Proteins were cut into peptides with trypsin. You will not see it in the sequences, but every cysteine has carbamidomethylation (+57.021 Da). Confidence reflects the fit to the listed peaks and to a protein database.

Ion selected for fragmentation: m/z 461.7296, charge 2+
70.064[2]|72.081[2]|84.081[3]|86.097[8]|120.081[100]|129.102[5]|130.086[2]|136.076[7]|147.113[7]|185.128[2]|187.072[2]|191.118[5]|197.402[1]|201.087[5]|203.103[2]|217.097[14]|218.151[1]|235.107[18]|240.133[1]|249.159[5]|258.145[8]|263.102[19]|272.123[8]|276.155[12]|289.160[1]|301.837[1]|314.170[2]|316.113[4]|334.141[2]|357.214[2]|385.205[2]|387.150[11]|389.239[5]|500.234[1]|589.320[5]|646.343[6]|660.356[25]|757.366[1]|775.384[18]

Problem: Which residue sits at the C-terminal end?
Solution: Lysine (K)

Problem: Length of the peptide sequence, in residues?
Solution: Length: 8 residues.

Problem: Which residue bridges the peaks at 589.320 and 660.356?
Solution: The gap equals 71.036 and corresponds to alanine (A), which has a residue mass of 71.037.

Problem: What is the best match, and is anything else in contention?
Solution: FDAEAIEK
How sure: 99%
Alternatives: none

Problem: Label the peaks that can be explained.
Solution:
147.11 y1
276.16 y2
389.24 y3
589.32 y5
660.36 y6
775.38 y7
263.10 b2
334.14 b3
129.10 y1-H2O
130.09 y1-NH3
258.15 y2-H2O
757.37 y7-H2O
235.11 a2
185.13 internal AI
187.07 internal DA
201.09 internal AE
272.12 internal AEA
314.17 internal EAI
316.11 internal DAE
385.21 internal AEAI
387.15 internal DAEA
84.08 imm(K-NH3)
86.10 imm(L/I)
120.08 imm(F)

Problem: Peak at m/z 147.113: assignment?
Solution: Peak at m/z 147.113, assigned y1: the last residue (K), charge 1+.